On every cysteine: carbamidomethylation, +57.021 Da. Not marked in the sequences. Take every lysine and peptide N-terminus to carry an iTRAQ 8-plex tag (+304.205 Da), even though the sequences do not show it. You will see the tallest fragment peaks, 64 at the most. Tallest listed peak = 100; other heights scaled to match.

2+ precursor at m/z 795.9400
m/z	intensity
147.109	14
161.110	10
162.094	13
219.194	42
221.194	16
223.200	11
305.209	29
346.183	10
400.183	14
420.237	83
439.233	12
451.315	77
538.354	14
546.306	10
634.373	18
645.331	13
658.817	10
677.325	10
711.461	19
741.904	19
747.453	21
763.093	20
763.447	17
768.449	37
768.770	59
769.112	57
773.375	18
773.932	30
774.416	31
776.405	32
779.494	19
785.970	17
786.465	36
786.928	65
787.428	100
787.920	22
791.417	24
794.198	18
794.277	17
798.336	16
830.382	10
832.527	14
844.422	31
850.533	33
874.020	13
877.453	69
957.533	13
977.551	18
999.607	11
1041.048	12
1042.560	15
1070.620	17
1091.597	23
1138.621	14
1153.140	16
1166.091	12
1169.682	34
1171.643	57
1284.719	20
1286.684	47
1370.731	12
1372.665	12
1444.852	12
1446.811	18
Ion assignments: y3+ 346.18, b1+ 420.24, b3+ 634.37, y6+ 645.33, b4+ 747.45, y7+ 773.38, parent-H2O++ 786.93, parent-NH3++ 787.43, y8+ 844.42, y11+ 1171.64
Proposed peptide: DTLIAQGIENGR - 99%
Elemental formula: C60[13C]7H115N20[15N]O23; Theoretical neutral mass: 1589.8680 Da; Bond coverage: 6 of 11; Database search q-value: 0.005; Observed mass: 1589.865 Da; Residues whose order the peaks leave open: T2-L3, G7-E9, N10-R12

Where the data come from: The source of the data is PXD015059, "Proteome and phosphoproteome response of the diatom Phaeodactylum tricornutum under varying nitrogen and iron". Sample source (organism): Phaeodactylum tricornutum. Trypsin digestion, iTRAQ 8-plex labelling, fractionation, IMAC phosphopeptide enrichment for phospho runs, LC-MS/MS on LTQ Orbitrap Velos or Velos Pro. Recorded for this sample: material: cells. Digestion protease: trypsin. The instrument in this experiment was LTQ Orbitrap Velos.